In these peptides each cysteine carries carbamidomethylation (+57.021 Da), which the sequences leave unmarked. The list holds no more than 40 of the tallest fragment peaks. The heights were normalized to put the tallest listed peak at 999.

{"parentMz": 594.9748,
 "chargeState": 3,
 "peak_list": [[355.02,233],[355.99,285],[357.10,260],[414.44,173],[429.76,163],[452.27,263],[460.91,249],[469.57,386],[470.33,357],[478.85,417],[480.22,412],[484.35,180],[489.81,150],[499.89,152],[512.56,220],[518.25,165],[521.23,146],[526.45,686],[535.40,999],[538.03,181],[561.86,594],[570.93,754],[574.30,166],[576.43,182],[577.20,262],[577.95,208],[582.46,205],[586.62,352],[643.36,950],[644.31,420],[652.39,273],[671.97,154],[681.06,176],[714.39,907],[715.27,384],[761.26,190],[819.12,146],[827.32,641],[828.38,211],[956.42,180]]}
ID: LMHETTATALAYGIYK (firm, 99%)
PTMs: none
Chemical formula: C81H127N19O24S
Theoretical neutral mass: 1781.9022 Da
Mass error: +0.2 ppm
Matched intensity: 66%
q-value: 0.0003
Assigned peaks: y7++ 414.44; b9++ 478.85; y4 480.22; b10-H2O++ 526.45; b10++ 535.40; b11-H2O++ 561.86; b11++ 570.93; y11++ 586.62; y5 643.36; y5 isotope 644.31; b12++ 652.39; b13-H2O++ 671.97; b13++ 681.06; y6 714.39; y6 isotope 715.27; b15++ 819.12; y7 827.32; y7 isotope 828.38; b9 956.42

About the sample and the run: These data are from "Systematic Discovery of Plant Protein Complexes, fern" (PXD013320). The specimen is from Ceratopteris richardii. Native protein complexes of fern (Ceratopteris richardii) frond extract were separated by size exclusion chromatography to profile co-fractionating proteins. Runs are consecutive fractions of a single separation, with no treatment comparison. Digestion was done with trypsin. Spectra were acquired on Orbitrap Fusion. Fragment masses are of low resolution, good to about 0.5 m/z.